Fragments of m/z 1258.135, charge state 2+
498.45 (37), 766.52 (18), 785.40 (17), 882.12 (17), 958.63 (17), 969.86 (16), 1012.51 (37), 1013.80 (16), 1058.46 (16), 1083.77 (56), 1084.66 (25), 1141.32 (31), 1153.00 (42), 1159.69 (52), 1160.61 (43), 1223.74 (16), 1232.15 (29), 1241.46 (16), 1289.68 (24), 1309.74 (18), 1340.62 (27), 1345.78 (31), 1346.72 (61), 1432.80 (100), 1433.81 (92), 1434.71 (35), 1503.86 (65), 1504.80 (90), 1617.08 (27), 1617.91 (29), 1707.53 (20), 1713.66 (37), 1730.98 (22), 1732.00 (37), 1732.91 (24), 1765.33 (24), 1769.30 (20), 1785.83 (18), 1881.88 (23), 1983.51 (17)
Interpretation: VITEDNINLASGETTNDETPIIR [90%]
Modifications: none
Explained intensity: 48%
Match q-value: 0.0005
Neutral mass: 2514.255 Da
Stretches of unproven order: V1-I7, G12-E13, T15-T19, P20-R23
Fragment ions:
- y4, 498.45
- b7, 785.40
- b9, 1012.51
- y9, 1058.46
- b10, 1083.77
- b10 13C, 1084.66
- y10, 1159.69
- y10 13C, 1160.61
- y12, 1345.78
- y13, 1432.80
- y13 13C, 1433.81
- y14, 1503.86
- y15, 1617.08
- y15 13C, 1617.91
- y16, 1730.98

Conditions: Species listed for the study: Bathymodiolus thermophilus and Bathymodiolus azoricus. Conditions of this sample: material: gill tissue. Protease for the digest: trypsin. Low-resolution MS/MS; allow 0.5 m/z on fragment masses.